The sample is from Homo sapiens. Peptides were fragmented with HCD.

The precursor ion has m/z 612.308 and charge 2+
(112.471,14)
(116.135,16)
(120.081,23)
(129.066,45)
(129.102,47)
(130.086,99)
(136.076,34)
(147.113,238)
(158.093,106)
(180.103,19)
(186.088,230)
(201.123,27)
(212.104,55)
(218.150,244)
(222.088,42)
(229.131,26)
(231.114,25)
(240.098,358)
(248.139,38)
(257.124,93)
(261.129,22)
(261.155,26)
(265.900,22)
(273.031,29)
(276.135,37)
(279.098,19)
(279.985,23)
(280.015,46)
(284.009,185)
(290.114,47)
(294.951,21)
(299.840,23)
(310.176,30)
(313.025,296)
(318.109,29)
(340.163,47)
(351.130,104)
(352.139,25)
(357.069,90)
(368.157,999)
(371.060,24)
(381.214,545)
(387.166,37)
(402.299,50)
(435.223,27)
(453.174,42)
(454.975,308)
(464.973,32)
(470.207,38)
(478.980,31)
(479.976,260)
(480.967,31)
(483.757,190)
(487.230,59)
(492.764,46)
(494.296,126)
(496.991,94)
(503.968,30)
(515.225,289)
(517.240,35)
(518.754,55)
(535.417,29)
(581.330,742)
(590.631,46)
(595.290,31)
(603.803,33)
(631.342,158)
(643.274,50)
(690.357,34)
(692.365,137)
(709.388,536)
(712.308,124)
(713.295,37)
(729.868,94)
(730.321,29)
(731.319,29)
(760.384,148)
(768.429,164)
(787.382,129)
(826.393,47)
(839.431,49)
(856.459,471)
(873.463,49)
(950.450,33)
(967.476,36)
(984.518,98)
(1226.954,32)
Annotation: 120.081 -> immonium F; 129.102 -> y1-H2O; 130.086 -> y1-NH3; 136.076 -> immonium Y; 147.113 -> y1; 201.123 -> y2-NH3; 212.104 -> a2; 218.150 -> y2; 222.088 -> b2-H2O; 229.131 -> int QQ-CO; 240.098 -> b2; 248.139 -> int QF-CO; 257.124 -> int QQ; 276.135 -> int QF; 340.163 -> a3; 351.130 -> b3-NH3; 368.157 -> b3; 381.214 -> y3; 435.223 -> int SIYA; 483.757 -> y8-H2O^2+; 487.230 -> a4; 492.764 -> y8^2+; 494.296 -> y4; 515.225 -> b4; 581.330 -> y5; 692.365 -> y6-NH3; 709.388 -> y6; 712.308 -> b6-H2O; 713.295 -> b6-NH3; 730.321 -> b6; 839.431 -> y7-NH3; 856.459 -> y7; 984.518 -> y8
Candidate sequences:
#1 [Gln->pyro-Glu]-QQQFQSIYAK: 99%
PTMs: cyclisation to pyroglutamate on the N-terminus; Molecular formula: C56H82N14O17; Theoretical neutral mass: 1222.5982 Da; Matched intensity: 63%; Source protein: Recoverin (RCVRN, P35243); Location: 46-55; Observed mass: 1222.601 Da; Order not shown by the fragments: Q1-Q2